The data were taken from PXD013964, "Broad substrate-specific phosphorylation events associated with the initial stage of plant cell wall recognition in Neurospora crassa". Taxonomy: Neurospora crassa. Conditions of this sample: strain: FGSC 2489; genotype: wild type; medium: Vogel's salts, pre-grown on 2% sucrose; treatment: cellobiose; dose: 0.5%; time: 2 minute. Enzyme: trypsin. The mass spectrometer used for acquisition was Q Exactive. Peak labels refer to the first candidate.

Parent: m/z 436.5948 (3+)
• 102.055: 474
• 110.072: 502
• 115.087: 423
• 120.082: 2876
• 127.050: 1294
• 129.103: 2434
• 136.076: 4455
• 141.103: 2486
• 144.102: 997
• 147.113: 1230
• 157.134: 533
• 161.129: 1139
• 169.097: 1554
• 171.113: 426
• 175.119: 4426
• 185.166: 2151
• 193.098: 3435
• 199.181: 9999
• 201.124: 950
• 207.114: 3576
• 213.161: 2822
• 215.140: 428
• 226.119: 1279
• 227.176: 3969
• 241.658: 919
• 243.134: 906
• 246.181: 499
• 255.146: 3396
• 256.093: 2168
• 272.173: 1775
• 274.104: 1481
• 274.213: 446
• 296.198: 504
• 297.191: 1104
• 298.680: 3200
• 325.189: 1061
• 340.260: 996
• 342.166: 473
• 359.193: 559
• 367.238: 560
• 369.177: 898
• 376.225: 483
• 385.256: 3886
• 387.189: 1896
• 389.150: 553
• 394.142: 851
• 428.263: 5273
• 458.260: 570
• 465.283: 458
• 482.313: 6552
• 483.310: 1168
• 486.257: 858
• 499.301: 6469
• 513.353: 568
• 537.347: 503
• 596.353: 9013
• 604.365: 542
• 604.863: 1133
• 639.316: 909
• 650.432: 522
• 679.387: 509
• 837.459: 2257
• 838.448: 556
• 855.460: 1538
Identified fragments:
175.119,y1
272.173,y2
428.263,y4
499.301,y5
596.353,y6
298.680,y6²⁺
274.104,b3
387.189,b4
486.257,b5
255.146,y2-NH3
127.050,b2-H2O
256.093,b3-H2O
369.177,b4-H2O
359.193,a4
458.260,a5
226.119,PAG internal
325.189,PAGV internal
102.055,Imm-E
Best candidate: GSEIVLIPAGVPR
Match confidence: 99%
Molecular formula: C59H102N16O17 | From protein: Malate dehydrogenase (tca-15, Q7S1D6) | Position in protein: 88-100 | Neutral mass: 1306.763 Da | Order not fixed by the main ion series: G1-E3, G10-V11